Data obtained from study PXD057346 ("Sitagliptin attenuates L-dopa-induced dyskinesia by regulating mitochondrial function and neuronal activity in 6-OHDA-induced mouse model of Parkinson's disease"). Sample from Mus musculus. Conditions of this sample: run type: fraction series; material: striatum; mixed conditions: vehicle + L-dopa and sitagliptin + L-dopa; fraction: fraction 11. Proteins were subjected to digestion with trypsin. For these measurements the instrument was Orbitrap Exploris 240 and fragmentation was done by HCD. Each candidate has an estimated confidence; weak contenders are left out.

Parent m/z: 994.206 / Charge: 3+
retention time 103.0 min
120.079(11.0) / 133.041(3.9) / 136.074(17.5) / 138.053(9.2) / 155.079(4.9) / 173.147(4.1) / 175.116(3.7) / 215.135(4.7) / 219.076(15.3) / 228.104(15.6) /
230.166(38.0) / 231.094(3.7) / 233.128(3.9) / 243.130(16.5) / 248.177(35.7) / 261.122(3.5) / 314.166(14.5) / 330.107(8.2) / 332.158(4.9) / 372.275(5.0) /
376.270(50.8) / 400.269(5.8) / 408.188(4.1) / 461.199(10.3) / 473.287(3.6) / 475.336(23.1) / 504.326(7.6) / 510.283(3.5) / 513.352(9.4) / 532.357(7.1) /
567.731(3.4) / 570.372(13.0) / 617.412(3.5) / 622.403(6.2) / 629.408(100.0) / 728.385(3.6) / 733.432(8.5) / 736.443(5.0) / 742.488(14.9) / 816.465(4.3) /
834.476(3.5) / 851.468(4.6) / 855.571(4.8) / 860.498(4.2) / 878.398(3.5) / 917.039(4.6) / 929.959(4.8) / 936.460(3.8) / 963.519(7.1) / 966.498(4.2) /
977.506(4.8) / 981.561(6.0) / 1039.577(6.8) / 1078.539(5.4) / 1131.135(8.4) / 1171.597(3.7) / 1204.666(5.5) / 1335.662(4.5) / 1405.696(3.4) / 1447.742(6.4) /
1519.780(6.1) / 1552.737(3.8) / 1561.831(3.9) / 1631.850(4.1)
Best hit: LEAM[Oxidation]LFAIDEINK[TMT6plex]DNYLLPGVK[TMT6plex]
Match confidence: very likely
Formula: C131[13C]8H224N28[15N]2O39S
Source protein: Metabotropic glutamate receptor 3 (Grm3, Q9QYS2)
Protein positions: 69-90
Protein's organism: Mus musculus
Measured neutral mass: 2979.596 Da
Residues whose order the peaks leave open: L1-E2, L5-Y16
Ions assigned: 120.079 is imm. F, 136.074 is imm. Y, 155.079 is internal PG, 215.135 is a2, 219.076 is internal AM[Oxidation], 230.166 is intact tag, 233.128 is internal M[Oxidation]L-CO, 243.130 is b2, 261.122 is internal M[Oxidation]L, 314.166 is b3, 332.158 is internal AM[Oxidation]L, 376.270 is y1, 408.188 is internal M[Oxidation]LF, 461.199 is b4, 473.287 is internal K[TMT6plex]D, 475.336 is y2, 510.283 is b5-CH4SO, 532.357 is y3, 629.408 is y4, 728.385 is b7-CH4SO, 742.488 is y5, 855.571 is y6